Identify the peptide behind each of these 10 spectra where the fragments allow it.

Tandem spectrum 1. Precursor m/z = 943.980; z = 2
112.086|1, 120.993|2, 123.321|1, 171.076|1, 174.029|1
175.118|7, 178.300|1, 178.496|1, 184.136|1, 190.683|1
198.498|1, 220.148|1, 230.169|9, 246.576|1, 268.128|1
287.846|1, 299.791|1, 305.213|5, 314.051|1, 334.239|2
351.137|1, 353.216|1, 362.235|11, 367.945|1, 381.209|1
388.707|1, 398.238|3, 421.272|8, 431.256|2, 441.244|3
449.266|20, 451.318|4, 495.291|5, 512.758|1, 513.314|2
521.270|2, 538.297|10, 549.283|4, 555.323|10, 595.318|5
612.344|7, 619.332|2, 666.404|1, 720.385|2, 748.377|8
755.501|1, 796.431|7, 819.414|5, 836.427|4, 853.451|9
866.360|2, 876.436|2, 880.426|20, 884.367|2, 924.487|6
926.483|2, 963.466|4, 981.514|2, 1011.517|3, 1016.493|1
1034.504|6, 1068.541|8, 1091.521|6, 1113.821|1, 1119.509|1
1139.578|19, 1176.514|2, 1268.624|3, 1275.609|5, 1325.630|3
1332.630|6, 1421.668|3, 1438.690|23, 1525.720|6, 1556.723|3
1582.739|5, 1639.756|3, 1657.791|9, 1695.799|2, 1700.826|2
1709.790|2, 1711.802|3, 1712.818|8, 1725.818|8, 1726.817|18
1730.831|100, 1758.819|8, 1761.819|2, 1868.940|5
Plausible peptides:
- (+304.21)-GSP(+15.99)GEAGSAGP(+15.99)AGPP(+15.99)GLR, 75%
Measured neutral mass: 1885.945 Da
Peak identities: 1438.69 [y16+], 449.27 [b2+], 1139.58 [y13+], 362.24 [b1+], 538.30 [y5-NH3+], 555.32 [y5+], 853.45 [y9+], 1068.54 [y12+], 421.27 [a2+], 748.38 [b5+], 175.12 [y1+], 612.34 [y6+], 796.43 [y8+], 1091.52 [b10+], 1332.63 [b13+], 924.49 [y10+], 1034.50 [b9+], 1525.72 [y17+], 305.21 [tag ion], 819.41 [b6+], 595.32 [y6-NH3+], 1275.61 [b12+], 963.47 [b8+], 836.43 [y9-NH3+], 1268.62 [y14+], 1011.52 [y11+], 441.24 [y4-NH3+], 1325.63 [y15+], 1421.67 [y16-NH3+], 720.39 [a5+], 334.24 [a1+], 876.44 [b7+], 431.26 [b2-H2O+], 619.33 [b4+], 1016.49 [b9-H2O+], 268.13 [internal GPP(+15.99)], 171.08 [internal P(+15.99)G], 112.09 [imm. R-NH3]

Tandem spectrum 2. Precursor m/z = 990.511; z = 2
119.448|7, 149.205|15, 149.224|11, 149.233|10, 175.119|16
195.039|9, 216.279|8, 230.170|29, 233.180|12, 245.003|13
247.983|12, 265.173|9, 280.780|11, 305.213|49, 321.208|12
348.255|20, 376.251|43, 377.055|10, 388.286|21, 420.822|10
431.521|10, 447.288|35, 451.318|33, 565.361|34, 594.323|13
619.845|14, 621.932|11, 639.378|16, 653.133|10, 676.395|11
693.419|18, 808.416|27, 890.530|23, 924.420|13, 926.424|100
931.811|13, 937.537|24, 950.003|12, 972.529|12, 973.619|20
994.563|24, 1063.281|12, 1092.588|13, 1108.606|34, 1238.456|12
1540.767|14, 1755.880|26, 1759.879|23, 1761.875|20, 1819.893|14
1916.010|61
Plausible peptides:
- (+304.21)-AAM(+15.99)YDNGPFQNK(+304.21), 99%
Monoisotopic mass: 1979.0068 Da | Organism: Mus musculus | Measured neutral mass: 1979.007 Da | Termini: one end was not made by the enzyme
Peak identities: 305.21 [tag ion], 376.25 [b1+], 447.29 [b2+], 1108.61 [y7+], 565.36 [y2+], 451.32 [y1+], 808.42 [b5-CH4SO+], 994.56 [y6+], 937.54 [y5+], 348.26 [a1+], 693.42 [y3+], 1540.77 [y11-CH4SO+], 594.32 [b3+], 676.40 [y3-NH3+]

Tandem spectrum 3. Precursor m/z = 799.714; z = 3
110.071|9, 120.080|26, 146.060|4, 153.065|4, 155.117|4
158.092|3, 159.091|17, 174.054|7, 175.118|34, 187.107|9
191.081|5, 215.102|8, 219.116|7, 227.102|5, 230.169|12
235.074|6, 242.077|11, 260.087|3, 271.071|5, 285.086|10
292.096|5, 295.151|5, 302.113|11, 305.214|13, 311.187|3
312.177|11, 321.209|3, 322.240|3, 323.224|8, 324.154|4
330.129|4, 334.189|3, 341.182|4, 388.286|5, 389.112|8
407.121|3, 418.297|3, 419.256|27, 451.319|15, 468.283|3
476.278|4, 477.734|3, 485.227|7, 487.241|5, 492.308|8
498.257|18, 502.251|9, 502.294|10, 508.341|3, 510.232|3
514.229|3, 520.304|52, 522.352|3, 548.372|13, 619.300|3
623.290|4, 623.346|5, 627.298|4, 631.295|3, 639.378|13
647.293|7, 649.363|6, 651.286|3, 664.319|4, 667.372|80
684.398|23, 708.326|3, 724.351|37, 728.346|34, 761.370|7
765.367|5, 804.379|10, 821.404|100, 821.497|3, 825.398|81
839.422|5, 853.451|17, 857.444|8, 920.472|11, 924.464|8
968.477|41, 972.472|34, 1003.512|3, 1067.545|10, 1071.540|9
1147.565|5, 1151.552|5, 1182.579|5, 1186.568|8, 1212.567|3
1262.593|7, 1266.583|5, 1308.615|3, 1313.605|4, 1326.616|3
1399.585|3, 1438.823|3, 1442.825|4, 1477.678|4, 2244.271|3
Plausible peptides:
- (+304.21)-NTFWDVDGSM(+15.99)VPPEW(+3.99)HR, 60%
- (+304.21)-NTFW(+3.99)DVDGSM(+15.99)VPPEWHR, 15%
Localization is not certain.
Measured neutral mass: 2396.120 Da
Peak identities under the best match: 825.40 [y6+], 667.37 [b3+], 520.30 [b2+], 968.48 [b5+], 175.12 [y1+], 728.35 [y5+], 419.26 [b1+], 120.08 [imm. F], 159.09 [imm. W], 853.45 [b4+], 639.38 [a3+], 305.21 [tag ion], 312.18 [y2+], 242.08 [internal DGS-H2O], 302.11 [internal WD], 502.29 [b2-H2O+], 1067.55 [b6+], 502.25 [y3+], 110.07 [imm. H], 187.11 [internal DV-CO], 215.10 [internal DV], 924.46 [y7+], 492.31 [a2+], 485.23 [y3-NH3+], 649.36 [b3-H2O+], 235.07 [internal SM(+15.99)], 227.10 [internal PE], 1182.58 [b7+], 292.10 [internal GSM(+15.99)], 295.15 [y2-NH3+], 1266.58 [y11-CH4SO+], 1151.55 [y10-CH4SO+], 324.15 [internal PPE], 330.13 [internal DVD], 407.12 [internal DGSM(+15.99)], 631.30 [y4+], 1326.62 [b9+], 1308.62 [b9-H2O+], 158.09 [y1-NH3+], 260.09 [internal DGS], 651.29 [internal PPEW(+3.99)H], 514.23 [internal PPEW(+3.99)]

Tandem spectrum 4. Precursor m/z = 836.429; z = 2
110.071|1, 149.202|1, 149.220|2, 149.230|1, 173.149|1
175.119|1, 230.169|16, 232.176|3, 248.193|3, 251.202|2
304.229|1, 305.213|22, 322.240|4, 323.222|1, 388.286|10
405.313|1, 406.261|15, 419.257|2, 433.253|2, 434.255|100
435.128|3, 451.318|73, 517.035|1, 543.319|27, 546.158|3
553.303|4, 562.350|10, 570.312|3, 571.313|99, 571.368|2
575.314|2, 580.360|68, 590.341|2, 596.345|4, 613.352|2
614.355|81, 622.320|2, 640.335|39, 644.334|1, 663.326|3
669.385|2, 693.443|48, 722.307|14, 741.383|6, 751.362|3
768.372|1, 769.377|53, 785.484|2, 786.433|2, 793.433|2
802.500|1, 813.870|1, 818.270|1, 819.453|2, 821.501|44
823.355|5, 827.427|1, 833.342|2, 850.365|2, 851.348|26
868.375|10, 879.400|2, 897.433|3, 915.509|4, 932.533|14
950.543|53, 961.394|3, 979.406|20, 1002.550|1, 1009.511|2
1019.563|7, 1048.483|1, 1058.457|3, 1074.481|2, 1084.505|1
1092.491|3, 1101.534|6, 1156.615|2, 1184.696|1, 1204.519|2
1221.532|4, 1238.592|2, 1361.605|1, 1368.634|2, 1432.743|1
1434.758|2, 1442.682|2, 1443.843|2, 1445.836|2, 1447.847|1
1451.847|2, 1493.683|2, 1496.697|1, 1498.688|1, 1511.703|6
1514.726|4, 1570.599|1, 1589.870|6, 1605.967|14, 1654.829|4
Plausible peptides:
- [+304.2071]-EHC[+47.9847]EQLEK[+304.2071], 40%
Measured neutral mass: 1670.843 Da
Peak identities: 434.26 [b1+], 571.31 [b2+], 451.32 [y1+], 580.36 [y2+], 950.54 [y5+], 693.44 [y3+], 821.50 [y4+], 543.32 [a2+], 851.35 [b4+], 305.21 [tag ion], 979.41 [b5+], 406.26 [a1+], 932.53 [y5-H2O+], 722.31 [b3+], 562.35 [y2-H2O+], 1101.53 [y6+], 823.36 [a4+], 1221.53 [b7+], 553.30 [b2-H2O+], 961.39 [b5-H2O+], 546.16 [internal HC[+47.9847]EQ], 1092.49 [b6+], 1074.48 [b6-H2O+], 1238.59 [y7+], 833.34 [b4-H2O+], 827.43 [prec-H2O++], 1084.51 [y6-NH3+], 110.07 [imm. H]

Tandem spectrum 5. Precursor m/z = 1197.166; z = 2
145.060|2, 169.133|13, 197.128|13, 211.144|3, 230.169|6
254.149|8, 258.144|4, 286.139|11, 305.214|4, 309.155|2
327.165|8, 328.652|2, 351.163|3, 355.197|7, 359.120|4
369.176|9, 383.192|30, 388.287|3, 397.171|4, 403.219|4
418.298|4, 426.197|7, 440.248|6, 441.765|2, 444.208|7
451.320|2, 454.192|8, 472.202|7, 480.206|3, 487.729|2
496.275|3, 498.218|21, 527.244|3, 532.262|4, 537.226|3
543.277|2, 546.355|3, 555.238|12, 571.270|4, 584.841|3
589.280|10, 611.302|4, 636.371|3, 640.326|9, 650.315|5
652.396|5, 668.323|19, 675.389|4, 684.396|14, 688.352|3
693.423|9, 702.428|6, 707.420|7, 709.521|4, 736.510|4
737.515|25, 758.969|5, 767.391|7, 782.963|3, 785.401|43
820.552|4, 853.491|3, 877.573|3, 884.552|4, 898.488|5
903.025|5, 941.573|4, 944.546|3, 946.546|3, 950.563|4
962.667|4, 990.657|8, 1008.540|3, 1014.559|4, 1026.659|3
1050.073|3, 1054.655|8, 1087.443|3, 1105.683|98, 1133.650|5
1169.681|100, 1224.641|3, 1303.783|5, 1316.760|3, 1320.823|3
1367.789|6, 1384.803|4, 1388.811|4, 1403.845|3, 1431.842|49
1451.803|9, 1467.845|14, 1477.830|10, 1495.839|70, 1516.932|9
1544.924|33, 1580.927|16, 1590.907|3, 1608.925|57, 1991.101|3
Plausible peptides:
- (+304.21)-K(+304.21)M(+15.99)GLDPTQLPVGEN(+0.98)GIV, 90%
Monoisotopic mass: 2392.3169 Da | Organism: Mus musculus | Measured neutral mass: 2392.317 Da
Peak identities: 1169.68 [b5+], 1105.68 [b5-CH4SO+], 1495.84 [b8+], 1608.93 [b9+], 1431.84 [b8-CH4SO+], 785.40 [y8+], 1544.92 [b9-CH4SO+], 383.19 [internal GLDP], 737.52 [b1+], 498.22 [internal PVGEN(+0.98)], 1580.93 [a9+], 1467.85 [a8+], 555.24 [internal PVGEN(+0.98)G], 286.14 [internal GLD], 589.28 [y6+], 1477.83 [b8-H2O+], 254.15 [internal PVG], 990.66 [b4-CH4SO+], 1054.66 [b4+], 327.17 [internal PTQ], 767.39 [y8-H2O+], 1367.79 [b7+], 440.25 [internal PTQL], 1303.78 [b7-CH4SO+], 898.49 [y9+], 903.03 [b11++], 403.22 [y4+], 305.21 [tag ion], 884.55 [b2+], 571.27 [y6-H2O+], 359.12 [internal GEN(+0.98)G], 820.55 [b2-CH4SO+], 532.26 [y5+], 709.52 [a1+], 941.57 [b3+], 1026.66 [a4+], 636.37 [internal PTQLPV], 1991.10 [b13+], 1008.54 [y10-H2O+], 1590.91 [b9-H2O+], 877.57 [b3-CH4SO+], 1224.64 [y12+], 853.49 [b10++], 688.35 [y7+], 309.16 [internal PTQ-H2O]

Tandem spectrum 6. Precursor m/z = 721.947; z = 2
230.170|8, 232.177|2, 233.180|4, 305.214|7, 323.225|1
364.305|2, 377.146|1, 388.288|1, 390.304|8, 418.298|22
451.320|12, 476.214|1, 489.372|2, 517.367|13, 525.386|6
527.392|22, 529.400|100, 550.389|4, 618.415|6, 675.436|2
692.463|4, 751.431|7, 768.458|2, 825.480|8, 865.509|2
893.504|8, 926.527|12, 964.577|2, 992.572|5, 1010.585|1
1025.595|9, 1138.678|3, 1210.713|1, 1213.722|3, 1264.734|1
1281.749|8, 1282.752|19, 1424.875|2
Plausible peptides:
- (+304.21)-LISPW(+3.99)SK(+304.21), 45%
Measured neutral mass: 1441.879 Da
Peak identities: 418.30 [b1+], 451.32 [y1+], 1025.60 [y6+], 825.48 [y4+], 390.30 [a1+], 305.21 [tag ion], 618.42 [b3+], 992.57 [b6+], 964.58 [a6+]

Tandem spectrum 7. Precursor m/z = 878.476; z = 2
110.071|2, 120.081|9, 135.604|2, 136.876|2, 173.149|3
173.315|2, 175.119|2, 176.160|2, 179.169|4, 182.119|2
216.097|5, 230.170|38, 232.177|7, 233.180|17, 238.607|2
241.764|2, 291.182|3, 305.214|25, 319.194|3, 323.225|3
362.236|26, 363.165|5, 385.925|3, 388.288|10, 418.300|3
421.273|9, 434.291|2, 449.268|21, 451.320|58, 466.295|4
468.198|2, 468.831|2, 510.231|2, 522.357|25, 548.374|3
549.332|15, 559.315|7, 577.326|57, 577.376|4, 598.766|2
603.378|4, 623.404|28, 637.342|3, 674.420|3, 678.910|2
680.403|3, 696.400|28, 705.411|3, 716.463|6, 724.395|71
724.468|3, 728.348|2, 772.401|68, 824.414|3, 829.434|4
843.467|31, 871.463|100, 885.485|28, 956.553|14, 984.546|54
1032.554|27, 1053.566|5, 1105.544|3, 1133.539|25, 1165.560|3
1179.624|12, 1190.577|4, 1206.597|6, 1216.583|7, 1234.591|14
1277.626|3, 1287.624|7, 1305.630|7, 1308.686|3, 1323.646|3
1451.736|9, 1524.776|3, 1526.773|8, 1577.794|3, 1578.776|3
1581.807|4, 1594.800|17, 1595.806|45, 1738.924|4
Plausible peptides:
- [+304.2071]-GSQFFIC[+45.9877]TAK[+304.2071], 90%
Organism: Mus musculus | Measured neutral mass: 1754.937 Da
Peak identities: 871.46 [b5+], 724.40 [b4+], 772.40 [y4+], 451.32 [y1+], 577.33 [b3+], 984.55 [b6+], 843.47 [a5+], 696.40 [a4+], 623.40 [y3+], 885.49 [y5+], 1032.55 [y6+], 362.24 [b1+], 1133.54 [b7+], 522.36 [y2+], 305.21 [tag ion], 449.27 [b2+], 549.33 [a3+], 1234.59 [b8+], 956.55 [a6+], 1179.62 [y7+], 421.27 [a2+], 120.08 [imm. F], 559.32 [b3-H2O+], 1287.62 [b9-H2O+], 1305.63 [b9+], 1216.58 [b8-H2O+], 1206.60 [a8+], 363.17 [internal SQF], 216.10 [internal SQ], 1277.63 [a9+], 1105.54 [a7+], 434.29 [y1-NH3+], 510.23 [internal SQFF]

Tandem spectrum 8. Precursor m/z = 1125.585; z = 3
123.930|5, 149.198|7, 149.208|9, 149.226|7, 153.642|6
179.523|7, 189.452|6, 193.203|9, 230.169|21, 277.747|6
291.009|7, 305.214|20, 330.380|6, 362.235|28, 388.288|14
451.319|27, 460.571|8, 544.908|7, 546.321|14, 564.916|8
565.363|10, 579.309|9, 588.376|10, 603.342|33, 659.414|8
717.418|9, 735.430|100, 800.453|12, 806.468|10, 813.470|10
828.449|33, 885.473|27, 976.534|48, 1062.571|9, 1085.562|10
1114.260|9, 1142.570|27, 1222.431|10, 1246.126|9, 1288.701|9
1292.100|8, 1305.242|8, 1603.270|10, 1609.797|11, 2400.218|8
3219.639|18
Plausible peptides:
- (+304.21)-GPSGPQGP(+15.99)SGP(+15.99)P(+15.99)GPK(+304.21)GNSGEP(+15.99)GAP(+15.99)GNK(+304.21), 20%
- (+304.21)-GPSGPQGP(+15.99)SGPP(+15.99)GP(+15.99)K(+304.21)GNSGEP(+15.99)GAP(+15.99)GNK(+304.21), 20%
Localization is not certain.
Measured neutral mass: 3373.733 Da
Peak identities under the best match: 735.43 [y4+], 976.53 [y7+], 603.34 [b4+], 828.45 [b6+], 362.24 [b1+], 1142.57 [b10+], 885.47 [b7+], 451.32 [y1+], 305.21 [tag ion], 546.32 [b3+], 800.45 [a6+], 806.47 [y5+], 565.36 [y2+], 1085.56 [b9+], 717.42 [y4-H2O+]

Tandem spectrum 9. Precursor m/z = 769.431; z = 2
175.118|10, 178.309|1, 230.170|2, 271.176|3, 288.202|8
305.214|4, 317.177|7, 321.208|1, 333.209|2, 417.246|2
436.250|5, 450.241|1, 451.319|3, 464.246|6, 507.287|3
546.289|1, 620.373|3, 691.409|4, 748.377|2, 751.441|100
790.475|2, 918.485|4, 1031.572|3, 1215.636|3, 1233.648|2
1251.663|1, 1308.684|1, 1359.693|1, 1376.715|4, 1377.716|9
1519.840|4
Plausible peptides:
- (+304.21)-W(+15.99)IAVTTEEIR, 90%
Monoisotopic mass: 1536.8472 Da | Organism: Mus musculus | Measured neutral mass: 1536.847 Da
Peak identities: 175.12 [y1+], 288.20 [y2+], 918.49 [y8+], 305.21 [tag ion], 691.41 [b3+], 507.29 [b1+], 620.37 [b2+], 271.18 [y2-NH3+], 1031.57 [y9+], 790.48 [b4+], 417.25 [y3+], 748.38 [y6+], 546.29 [y4+]

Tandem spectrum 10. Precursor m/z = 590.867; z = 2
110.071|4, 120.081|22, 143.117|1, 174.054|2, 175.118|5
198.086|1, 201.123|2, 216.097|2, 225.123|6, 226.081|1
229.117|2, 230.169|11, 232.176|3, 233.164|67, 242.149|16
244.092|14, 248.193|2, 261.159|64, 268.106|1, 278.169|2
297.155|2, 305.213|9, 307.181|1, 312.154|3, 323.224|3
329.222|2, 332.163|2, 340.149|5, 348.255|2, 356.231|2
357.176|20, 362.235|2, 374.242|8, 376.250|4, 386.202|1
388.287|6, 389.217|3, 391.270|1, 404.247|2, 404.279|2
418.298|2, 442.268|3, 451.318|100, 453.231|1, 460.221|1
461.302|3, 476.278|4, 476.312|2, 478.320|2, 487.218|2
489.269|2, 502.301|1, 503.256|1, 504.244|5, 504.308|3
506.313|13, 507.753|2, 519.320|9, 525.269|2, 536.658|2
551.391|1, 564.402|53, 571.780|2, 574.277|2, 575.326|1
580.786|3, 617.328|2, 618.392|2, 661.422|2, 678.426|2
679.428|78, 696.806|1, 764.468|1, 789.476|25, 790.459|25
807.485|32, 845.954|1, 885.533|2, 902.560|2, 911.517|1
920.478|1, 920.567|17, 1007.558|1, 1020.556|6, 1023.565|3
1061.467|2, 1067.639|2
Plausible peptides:
- IFLQDIK(+304.21), 99%
Monoisotopic mass: 1179.7188 Da | Organism: Mus musculus | Measured neutral mass: 1179.719 Da
Peak identities: 451.32 [y1+], 679.43 [y3+], 233.16 [a2+], 261.16 [b2+], 564.40 [y2+], 807.49 [y4+], 790.46 [y4-NH3+], 789.48 [y4-H2O+], 120.08 [imm. F], 357.18 [internal LQD], 920.57 [y5+], 242.15 [internal LQ], 244.09 [internal QD], 305.21 [tag ion], 374.24 [b3+], 504.24 [internal FLQD], 389.22 [internal FLQ], 201.12 [internal DI-CO], 404.25 [y4++], 617.33 [b5+], 1067.64 [y6+], 902.56 [y5-H2O+], 661.42 [y3-H2O+], 356.23 [b3-H2O+], 229.12 [internal DI], 216.10 [internal QD-CO], 502.30 [b4+]

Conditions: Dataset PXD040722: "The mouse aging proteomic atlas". The sample originates from Mus musculus. Cleavage enzyme: trypsin. Acquisition was done on Orbitrap Fusion Lumos.